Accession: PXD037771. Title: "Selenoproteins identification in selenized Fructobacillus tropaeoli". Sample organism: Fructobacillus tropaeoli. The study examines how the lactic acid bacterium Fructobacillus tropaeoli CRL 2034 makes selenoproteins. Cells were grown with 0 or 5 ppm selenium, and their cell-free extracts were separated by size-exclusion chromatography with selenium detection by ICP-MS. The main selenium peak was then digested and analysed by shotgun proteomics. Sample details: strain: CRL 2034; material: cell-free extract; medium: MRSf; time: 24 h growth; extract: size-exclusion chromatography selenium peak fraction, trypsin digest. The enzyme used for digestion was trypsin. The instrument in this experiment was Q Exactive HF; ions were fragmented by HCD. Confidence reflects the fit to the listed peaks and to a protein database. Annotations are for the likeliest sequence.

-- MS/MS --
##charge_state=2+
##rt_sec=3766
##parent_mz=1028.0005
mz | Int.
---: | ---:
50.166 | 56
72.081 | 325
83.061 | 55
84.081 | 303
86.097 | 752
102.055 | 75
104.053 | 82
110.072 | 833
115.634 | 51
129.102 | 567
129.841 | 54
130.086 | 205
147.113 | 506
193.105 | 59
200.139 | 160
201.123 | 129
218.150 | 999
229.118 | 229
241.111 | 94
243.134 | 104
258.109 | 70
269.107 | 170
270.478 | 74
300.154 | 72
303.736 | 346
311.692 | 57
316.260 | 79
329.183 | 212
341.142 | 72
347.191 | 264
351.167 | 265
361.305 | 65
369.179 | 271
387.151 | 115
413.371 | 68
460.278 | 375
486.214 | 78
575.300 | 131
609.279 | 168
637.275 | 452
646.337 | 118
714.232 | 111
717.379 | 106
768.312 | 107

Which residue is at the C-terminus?
The residue is lysine (K).

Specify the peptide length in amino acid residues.
Its length is 19 residues.

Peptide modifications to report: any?
Yes: cyclisation to pyroglutamate on the N-terminus.

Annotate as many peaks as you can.
147.11	y1
218.15	y2
347.19	y3
460.28	y4
575.30	y5
646.34	y6
717.38	y7
369.18	b4
637.28	b6
768.31	b7
129.10	y1-H2O
130.09	y1-NH3
200.14	y2-H2O
201.12	y2-NH3
329.18	y3-H2O
351.17	b4-H2O
609.28	a6
229.12	internal-VE
241.11	internal-MH-CO
243.13	internal-LE
258.11	internal-AAD
269.11	internal-MH
300.15	internal-VEA
387.15	internal-EAAD
72.08	Imm-V
84.08	Imm-K-NH3
86.10	Imm-L/I
102.06	Imm-E
104.05	Imm-M
110.07	Imm-H

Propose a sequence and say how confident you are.
[-17.0265]-QGISMHMQTLVEAADLEAK [firm, 99%]

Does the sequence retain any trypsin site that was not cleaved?
No missed cleavages.

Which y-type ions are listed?
y1, y2, y3, y4, y5, y6 and y7.

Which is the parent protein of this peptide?
NAD(FAD)-dependent dehydrogenase (FTRO_0010940, A0A3F3GW58), residues 69 to 87 (not unique: other genes encoding it, 1).